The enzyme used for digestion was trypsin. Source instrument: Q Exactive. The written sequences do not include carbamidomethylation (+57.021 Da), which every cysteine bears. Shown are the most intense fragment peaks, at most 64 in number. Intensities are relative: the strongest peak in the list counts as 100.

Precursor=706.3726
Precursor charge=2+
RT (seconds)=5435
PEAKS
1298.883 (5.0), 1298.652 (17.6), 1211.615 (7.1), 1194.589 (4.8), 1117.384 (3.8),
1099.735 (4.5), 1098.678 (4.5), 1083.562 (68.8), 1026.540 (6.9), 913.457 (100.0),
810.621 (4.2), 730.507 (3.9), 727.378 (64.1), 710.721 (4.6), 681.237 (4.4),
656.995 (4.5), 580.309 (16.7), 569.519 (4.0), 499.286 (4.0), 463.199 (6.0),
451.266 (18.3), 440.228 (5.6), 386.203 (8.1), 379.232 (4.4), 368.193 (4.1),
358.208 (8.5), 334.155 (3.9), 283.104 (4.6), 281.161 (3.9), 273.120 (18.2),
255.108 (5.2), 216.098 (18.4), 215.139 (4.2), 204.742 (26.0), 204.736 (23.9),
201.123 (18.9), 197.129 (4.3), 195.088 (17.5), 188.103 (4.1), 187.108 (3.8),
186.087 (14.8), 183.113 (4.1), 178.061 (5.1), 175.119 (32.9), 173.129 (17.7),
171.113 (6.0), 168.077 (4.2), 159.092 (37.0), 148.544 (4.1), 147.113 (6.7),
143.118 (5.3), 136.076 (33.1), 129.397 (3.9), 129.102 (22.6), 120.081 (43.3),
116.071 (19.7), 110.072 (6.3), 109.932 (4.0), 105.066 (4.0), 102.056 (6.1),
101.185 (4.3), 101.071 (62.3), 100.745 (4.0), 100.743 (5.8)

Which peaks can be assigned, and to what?
y1 +R 175.12; y3 +LY 451.27; y4 +E 580.31; y5 +F 727.38; y6 +W 913.46; y7 +L 1026.54; y8 +G 1083.56; y9 +Q 1211.62; y10 +S 1298.65; b2 +LS 201.12; b4 +QG 386.20; b5 +L 499.29; y9-NH3 1194.59; b2-H2O 183.11; b4-H2O 368.19; a2 173.13; a4 358.21; int. GL-CO 143.12; int. GL 171.11; int. QG 186.09; int. SQ-CO 188.10; int. SQ 216.10; int. SQG-H2O 255.11; int. SQG 273.12; int. WF 334.16; int. WFE 463.20; imm(Q) 101.07; imm(E) 102.06; imm(F) 120.08; imm(Y) 136.08; imm(W) 159.09

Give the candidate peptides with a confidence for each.
LSQGLWFELYR
Est. probability: 0.99
Close rivals: none

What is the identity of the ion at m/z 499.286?
m/z 499.286 represents b5, namely the first 5 residues (LSQGL), charge 1+.

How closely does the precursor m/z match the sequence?
With a calculated m/z of 706.3721, the error comes to +0.8 ppm.

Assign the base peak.
The m/z 913.457 peak is y6, meaning the last 6 residues (WFELYR), charge 1+.

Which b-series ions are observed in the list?
b2, b4 and b5.